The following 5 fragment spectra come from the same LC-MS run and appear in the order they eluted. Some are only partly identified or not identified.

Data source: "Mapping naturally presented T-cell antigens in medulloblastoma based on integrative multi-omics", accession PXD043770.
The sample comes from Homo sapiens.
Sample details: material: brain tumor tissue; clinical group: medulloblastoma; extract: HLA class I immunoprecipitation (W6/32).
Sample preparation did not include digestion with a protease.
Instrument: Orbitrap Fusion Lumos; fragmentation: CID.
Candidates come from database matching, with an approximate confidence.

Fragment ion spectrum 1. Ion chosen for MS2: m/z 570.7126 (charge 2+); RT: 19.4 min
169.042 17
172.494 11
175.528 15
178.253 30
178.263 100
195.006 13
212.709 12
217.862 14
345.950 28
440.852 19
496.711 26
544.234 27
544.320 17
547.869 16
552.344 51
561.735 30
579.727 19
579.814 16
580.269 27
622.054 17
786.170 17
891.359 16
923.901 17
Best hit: unidentified
Neutral mass: 1139.411 Da

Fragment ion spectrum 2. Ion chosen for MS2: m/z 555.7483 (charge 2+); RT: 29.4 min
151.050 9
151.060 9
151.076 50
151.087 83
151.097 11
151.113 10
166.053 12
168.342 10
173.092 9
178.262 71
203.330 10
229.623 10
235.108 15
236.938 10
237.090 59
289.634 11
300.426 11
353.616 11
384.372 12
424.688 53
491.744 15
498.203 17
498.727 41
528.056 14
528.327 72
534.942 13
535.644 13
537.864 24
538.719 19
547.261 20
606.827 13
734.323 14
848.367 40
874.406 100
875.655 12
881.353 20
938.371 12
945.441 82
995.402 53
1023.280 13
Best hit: no peptide assigned
Neutral mass: 1109.482 Da

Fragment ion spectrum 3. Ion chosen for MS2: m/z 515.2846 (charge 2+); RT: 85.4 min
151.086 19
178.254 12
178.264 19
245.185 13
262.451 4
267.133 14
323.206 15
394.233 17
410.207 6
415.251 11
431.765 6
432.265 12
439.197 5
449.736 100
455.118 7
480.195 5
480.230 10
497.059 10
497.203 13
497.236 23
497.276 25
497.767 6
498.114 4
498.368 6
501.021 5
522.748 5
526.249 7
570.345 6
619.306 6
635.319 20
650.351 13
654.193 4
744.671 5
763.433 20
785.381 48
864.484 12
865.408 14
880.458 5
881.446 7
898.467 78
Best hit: unidentified
Neutral mass: 1028.555 Da

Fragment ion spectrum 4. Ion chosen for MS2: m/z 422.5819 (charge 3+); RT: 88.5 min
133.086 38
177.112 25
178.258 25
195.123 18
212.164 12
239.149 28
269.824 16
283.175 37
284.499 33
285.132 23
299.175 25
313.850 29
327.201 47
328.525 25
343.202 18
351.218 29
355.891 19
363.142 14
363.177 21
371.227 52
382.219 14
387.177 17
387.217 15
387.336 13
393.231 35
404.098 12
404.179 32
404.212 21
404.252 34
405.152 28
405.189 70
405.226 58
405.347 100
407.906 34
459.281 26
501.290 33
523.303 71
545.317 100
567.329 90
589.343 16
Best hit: none found
Neutral mass: 1264.724 Da

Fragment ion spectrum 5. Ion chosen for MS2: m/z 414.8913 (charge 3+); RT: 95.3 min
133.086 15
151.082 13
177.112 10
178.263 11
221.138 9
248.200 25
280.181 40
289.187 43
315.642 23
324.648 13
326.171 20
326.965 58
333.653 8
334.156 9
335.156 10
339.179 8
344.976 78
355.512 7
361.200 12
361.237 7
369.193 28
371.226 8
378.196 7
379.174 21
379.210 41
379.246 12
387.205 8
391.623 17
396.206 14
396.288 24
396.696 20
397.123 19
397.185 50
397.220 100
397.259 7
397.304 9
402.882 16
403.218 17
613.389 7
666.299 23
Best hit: none found
Neutral mass: 1241.652 Da